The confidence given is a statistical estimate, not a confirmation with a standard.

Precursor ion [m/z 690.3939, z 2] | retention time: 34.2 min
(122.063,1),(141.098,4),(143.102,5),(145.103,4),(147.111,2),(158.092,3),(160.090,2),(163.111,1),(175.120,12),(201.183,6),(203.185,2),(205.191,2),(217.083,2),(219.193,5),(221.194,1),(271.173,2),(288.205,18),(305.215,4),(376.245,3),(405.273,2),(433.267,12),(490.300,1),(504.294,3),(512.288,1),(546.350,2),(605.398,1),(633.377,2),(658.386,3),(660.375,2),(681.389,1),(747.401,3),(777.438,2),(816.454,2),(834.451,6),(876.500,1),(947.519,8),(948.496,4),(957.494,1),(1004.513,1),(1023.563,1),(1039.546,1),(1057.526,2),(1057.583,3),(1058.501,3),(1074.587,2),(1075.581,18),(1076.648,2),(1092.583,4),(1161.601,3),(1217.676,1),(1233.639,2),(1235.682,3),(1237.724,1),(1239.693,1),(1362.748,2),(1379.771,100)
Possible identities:
  (+304.21)-QLSSGVSEIR (99%)
PTMs: an iTRAQ 8-plex tag on the N-terminus
Chemical formula: C51[13C]7H102N17[15N]O20
Theoretical neutral mass: 1378.7723 Da
Precursor error: +0.7 ppm
Share of listed intensity explained: 63%
Cleavages seen: 8 of 9
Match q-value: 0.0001
Organism: Homo sapiens
Precursor neutral mass: 1378.773 Da
Residues the ladder does not order: S7-E8
Annotated peaks:
parent 1379.77
y(2) 288.21
y(1) 175.12
b(1) 433.27
y(9) 947.52
b(8) 1092.58
tag ion 305.22
y(7) 747.40
y(1)-NH3 158.09
b(2) 546.35
y(6) 660.38
a(1) 405.27
b(3) 633.38
b(5) 777.44
y(2)-NH3 271.17
b(8)-H2O 1074.59
parent-H2O(2+) 681.39
b(6) 876.50
a(3) 605.40

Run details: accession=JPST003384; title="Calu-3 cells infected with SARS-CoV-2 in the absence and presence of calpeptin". The sample originates from Homo sapiens. The sample: strain: Calu-3; material: cells. Proteins were digested with trypsin. The mass spectrometer used for acquisition was TripleTOF 5600.